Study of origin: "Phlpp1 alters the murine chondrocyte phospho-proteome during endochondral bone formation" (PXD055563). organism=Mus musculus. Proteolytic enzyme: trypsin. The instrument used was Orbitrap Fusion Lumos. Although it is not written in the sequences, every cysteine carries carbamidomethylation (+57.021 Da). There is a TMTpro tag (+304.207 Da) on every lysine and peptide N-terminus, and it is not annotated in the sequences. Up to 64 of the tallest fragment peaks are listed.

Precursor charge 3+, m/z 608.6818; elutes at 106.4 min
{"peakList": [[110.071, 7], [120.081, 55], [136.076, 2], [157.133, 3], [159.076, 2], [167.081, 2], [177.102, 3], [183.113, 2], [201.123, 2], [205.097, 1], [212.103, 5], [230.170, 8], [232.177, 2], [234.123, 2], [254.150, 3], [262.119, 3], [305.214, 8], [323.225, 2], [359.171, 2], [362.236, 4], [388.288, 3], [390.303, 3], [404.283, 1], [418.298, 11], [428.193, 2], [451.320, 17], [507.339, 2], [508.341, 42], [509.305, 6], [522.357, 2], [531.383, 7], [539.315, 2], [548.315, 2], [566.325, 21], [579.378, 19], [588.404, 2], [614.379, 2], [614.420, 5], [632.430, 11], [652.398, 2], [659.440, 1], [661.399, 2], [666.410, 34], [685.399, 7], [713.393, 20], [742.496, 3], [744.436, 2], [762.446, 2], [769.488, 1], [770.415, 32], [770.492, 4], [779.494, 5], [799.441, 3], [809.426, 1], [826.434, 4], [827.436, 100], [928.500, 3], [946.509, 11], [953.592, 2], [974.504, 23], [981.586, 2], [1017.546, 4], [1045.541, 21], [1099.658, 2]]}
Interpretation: GFGFGGFAISAGK
Confidence: very high, 99%
Also possible: none close
PTMs: only the fixed ones | Chemical formula: C74[13C]14H132N16[15N]4O21 | Backbone bonds with an ion: 12 of 12 | Protein's organism: Mus musculus | Precursor neutral mass: 1823.024 Da | Order taken from the database: none
Peak labels:
120.081: imm F
159.076: SA internal
177.102: FG-28 internal
183.113: IS-18 internal
201.123: IS internal
205.097: FG internal
262.119: GFG internal
305.214: intact tag
362.236: b1
451.320: y1
508.341: y2
509.305: b2
548.315: b3-18
566.325: b3
579.378: y3
666.410: y4
685.399: a4
713.393: b4
770.415: b5
779.494: y5
799.441: a6
809.426: b6-18
827.436: b6
946.509: a7
974.504: b7
1017.546: a8
1045.541: b8